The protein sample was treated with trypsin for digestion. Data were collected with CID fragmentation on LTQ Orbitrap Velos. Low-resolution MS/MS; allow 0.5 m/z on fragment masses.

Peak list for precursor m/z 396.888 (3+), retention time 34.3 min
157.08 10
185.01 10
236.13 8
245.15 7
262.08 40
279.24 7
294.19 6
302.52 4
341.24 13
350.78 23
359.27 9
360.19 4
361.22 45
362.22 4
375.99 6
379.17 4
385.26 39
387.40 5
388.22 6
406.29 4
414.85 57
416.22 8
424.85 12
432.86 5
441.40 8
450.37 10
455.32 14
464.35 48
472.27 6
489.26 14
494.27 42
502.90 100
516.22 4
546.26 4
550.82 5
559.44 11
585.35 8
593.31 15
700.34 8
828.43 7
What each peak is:
| m/z | ion |
|---|---|
| 262.08 | y2 +SR |
| 361.22 | y3 +V |
| 489.26 | y4 +Q |
| 424.85 | y7^2 +PFD |
| 502.90 | y8^2 +R |
| 559.44 | y9^2 +L |
| 185.01 | b2 +AL |
| 341.24 | b3 +R |
| 585.35 | b5 +PF |
| 700.34 | b6 +D |
| 350.78 | b6^2 |
| 828.43 | b7 +Q |
| 414.85 | b7^2 |
| 464.35 | b8^2 +V |
| 472.27 | y4-NH3 |
| 455.32 | b8-H2O^2 |
| 157.08 | a2 or y1-H2O |
| 362.22 | y3 isotope |
Peptide: ALRPFDQVSR (99%)
Monoisotopic mass: 1187.6411 Da | Explained intensity: 67% | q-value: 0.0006 | Measured neutral mass: 1187.642 Da | Order not fixed by the main ion series: P4-F5, S9-R10